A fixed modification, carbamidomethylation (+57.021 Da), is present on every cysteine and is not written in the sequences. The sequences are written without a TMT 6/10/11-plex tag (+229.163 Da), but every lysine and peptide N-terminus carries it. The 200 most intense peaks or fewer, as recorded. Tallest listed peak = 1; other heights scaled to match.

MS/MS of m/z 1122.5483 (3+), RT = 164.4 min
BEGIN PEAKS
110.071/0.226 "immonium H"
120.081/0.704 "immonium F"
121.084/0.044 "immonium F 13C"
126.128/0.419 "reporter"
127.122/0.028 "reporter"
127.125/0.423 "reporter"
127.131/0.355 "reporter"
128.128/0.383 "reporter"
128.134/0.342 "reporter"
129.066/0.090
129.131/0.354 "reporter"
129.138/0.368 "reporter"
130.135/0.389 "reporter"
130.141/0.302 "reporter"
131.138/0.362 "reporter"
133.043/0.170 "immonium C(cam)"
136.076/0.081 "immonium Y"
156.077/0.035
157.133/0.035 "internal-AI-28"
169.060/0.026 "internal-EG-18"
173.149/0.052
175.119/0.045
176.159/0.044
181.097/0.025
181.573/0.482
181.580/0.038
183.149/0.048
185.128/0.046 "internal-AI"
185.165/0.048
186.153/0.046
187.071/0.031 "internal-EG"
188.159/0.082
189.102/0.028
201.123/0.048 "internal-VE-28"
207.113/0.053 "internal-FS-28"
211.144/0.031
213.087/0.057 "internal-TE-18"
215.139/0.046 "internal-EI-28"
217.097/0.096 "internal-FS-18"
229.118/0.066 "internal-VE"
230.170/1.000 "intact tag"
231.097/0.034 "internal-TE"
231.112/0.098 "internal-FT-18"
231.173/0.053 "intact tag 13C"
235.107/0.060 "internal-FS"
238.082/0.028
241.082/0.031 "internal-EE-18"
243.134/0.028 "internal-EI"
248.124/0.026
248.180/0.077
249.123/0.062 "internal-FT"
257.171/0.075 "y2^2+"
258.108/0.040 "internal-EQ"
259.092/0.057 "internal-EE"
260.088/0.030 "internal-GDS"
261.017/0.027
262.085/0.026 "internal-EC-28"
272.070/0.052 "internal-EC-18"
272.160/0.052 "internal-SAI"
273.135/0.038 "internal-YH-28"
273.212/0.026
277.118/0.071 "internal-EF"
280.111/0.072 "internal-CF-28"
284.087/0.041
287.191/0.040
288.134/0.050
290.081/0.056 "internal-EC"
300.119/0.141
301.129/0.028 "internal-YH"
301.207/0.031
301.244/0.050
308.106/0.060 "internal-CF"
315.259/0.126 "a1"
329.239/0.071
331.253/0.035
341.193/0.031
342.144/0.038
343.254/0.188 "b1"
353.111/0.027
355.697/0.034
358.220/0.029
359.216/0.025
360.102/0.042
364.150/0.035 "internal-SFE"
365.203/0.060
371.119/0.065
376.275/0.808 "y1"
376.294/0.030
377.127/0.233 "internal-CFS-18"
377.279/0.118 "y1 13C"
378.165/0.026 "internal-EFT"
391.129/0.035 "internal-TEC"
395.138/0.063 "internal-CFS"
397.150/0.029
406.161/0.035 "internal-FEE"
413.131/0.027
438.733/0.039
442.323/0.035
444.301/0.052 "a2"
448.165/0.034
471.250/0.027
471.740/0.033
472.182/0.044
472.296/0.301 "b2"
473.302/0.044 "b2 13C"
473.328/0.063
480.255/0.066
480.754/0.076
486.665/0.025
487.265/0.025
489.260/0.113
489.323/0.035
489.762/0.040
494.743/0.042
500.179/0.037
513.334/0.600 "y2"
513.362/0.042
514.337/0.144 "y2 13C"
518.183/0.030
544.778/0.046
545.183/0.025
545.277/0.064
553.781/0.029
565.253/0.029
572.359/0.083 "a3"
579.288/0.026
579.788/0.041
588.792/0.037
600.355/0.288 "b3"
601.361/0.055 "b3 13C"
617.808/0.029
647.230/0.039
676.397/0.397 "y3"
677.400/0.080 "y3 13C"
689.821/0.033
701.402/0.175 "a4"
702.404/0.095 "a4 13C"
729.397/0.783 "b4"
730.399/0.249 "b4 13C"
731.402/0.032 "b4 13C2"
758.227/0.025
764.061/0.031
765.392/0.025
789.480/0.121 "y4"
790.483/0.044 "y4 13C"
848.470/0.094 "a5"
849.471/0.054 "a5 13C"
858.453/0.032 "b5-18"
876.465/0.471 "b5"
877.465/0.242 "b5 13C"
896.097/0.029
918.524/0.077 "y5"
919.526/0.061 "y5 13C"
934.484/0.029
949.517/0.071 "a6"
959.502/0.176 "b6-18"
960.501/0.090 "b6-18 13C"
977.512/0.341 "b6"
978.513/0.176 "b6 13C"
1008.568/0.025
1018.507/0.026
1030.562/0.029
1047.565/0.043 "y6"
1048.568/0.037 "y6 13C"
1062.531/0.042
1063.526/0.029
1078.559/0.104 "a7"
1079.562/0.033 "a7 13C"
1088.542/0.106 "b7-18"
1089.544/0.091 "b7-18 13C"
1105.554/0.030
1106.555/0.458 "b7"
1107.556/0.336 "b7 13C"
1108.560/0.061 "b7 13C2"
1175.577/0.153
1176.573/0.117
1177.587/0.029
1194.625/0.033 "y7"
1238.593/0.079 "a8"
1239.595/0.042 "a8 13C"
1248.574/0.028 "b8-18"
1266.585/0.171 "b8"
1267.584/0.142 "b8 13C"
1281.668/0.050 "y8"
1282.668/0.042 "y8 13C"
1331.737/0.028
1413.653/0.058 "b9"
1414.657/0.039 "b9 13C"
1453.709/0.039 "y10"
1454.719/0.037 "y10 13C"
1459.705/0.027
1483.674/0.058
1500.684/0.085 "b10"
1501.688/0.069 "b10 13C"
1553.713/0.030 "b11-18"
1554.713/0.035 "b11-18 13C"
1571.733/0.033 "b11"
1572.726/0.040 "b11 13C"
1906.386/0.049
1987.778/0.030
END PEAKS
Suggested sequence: LEQEFTECFSAIVEGDSFEEIYHK (0.99)
Modifications: only the fixed ones
Formula: C146[13C]8H227N31[15N]2O49S
Intensity explained: 80%
Observed mass: 3364.623 Da
Residues the ladder does not order: I12-E14, G15-D16

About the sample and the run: This sample is of Mus musculus origin. Conditions of this sample: strain: C57BL/6J background; material: hippocampus; time: postnatal day 20; extract: total proteome (phospho-enrichment flow-through), high-pH reversed-phase fraction; tmt mix: 5 control and 5 Ndr1/2 double knockout hippocampi; fraction: high-pH fraction 4. Proteolysis was carried out with trypsin. Instrument = Orbitrap Eclipse; fragmentation = HCD.